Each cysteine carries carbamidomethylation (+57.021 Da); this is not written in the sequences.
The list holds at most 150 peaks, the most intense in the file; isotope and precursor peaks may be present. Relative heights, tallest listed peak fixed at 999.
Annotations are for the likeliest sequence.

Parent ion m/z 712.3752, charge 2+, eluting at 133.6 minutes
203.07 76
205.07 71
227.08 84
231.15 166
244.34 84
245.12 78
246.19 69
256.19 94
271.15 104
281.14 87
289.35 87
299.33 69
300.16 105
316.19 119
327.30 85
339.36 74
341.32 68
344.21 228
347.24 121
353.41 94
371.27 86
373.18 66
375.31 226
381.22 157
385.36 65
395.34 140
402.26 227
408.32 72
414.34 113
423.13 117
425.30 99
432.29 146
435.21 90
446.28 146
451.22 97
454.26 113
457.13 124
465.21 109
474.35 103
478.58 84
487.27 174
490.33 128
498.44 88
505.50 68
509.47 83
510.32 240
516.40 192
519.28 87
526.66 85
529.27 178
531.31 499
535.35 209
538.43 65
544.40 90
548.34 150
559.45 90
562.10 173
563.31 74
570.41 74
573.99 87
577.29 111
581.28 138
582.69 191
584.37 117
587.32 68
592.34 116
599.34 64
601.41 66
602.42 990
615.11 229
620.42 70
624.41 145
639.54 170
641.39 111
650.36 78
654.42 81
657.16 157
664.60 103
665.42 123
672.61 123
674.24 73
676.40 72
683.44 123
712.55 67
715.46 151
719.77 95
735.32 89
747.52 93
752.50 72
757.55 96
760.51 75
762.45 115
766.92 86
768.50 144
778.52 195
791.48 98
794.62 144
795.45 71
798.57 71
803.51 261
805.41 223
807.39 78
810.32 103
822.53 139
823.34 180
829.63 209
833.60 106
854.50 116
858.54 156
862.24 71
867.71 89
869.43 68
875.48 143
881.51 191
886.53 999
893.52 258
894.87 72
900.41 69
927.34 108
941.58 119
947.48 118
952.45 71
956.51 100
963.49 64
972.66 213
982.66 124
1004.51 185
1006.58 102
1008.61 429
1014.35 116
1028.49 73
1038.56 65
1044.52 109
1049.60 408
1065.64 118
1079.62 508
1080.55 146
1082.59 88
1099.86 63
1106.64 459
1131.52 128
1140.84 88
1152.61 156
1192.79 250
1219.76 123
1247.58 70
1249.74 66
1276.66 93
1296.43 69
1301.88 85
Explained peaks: 402.26 = y(3) +QVR | 531.31 = y(4) +E | 602.42 = y(5) +A | 715.46 = y(6) +I | 829.63 = y(7) +N | 886.53 = y(8) +G | 1049.60 = y(9) +Y | 1106.64 = y(10) +G | 1219.76 = y(11) +L | 1276.66 = y(12) +G | 205.07 = b(2) +FG | 375.31 = b(4) +LG | 538.43 = b(5) +Y | 822.53 = b(8) +GNI | 893.52 = b(9) +A | 1249.74 = b(12) +EQV | 385.36 = y(3)-NH3 | 584.37 = y(5)-H2O | 869.43 = y(8)-NH3 | 300.16 = b(3)-H2O | 805.41 = b(8)-NH3 | 875.48 = b(9)-H2O | 1004.51 = b(10)-H2O | 347.24 = a(4) | 510.32 = a(5)
Match: FGLGYGNIAEQVR (prob. 99%)
Mods: none; Observed mass: 1422.736 Da

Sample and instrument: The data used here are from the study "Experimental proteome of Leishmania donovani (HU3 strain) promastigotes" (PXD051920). The sample was sourced from Leishmania donovani. Sample conditions: strain: HU3; material: promastigote cells; time: mid-logarithmic growth phase; medium: RPMI with 10% fetal bovine serum and hemin. Protein digestion was performed with trypsin. MS/MS acquired on LTQ Orbitrap Velos. The fragment scans are low resolution (about ±0.5 m/z).